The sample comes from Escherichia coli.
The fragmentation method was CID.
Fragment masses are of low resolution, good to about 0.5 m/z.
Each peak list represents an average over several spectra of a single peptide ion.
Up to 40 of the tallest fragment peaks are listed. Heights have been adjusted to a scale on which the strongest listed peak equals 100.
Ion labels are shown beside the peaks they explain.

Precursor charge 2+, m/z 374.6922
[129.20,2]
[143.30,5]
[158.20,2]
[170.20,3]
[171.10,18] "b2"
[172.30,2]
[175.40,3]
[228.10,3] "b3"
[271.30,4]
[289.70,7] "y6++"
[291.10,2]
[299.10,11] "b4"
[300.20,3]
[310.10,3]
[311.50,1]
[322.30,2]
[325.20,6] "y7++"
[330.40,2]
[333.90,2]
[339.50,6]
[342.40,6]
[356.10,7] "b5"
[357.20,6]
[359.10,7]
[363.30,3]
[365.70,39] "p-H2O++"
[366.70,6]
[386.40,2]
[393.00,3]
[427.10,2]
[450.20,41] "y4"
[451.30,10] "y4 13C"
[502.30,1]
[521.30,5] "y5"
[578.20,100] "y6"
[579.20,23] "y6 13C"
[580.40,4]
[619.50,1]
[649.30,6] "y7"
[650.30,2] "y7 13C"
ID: VAGAGAM(+15.99)R 0.99
Modifications: oxidation on M7; Monoisotopic mass: 747.3698 Da; Protein: Dipeptide transport system permease protein DppC (dppC, P0AEG1); Position in protein: 198-205